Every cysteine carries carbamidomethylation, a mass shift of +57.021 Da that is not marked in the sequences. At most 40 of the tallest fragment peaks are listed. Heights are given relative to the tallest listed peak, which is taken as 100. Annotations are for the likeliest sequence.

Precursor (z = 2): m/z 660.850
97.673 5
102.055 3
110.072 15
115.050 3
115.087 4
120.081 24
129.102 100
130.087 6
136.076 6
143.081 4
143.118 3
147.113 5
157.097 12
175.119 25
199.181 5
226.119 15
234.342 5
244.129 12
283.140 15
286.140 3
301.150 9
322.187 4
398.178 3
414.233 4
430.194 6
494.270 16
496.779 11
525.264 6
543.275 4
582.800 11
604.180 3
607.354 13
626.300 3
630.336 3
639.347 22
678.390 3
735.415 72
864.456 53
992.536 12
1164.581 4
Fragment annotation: 175.119 is y1 +R; 322.187 is y2 +F; 494.270 is y4 +TA; 607.354 is y5 +L; 678.390 is y6 +A; 735.415 is y7 +G; 864.456 is y8 +E; 992.536 is y9 +K; 496.779 is y9^2; 1164.581 is y11 +GD; 582.800 is y11^2; 157.097 is b1 +(+43.01)-I; 129.102 is a1; 301.150 is a3; 244.129 is DK internal; 430.194 is GDKE internal; 102.055 is imm E; 120.081 is imm F
Assignment: (+43.01)-IGDKEGALTAFR - 99%
Elemental formula: C57H93N17O19
Theoretical neutral mass: 1319.6834 Da
Share of listed intensity explained: 74%
Backbone bonds with an ion: 9 of 11
Organism: Homo sapiens

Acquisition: Sample source (organism): Homo sapiens. Cleavage enzyme: trypsin. Fragmentation | HCD.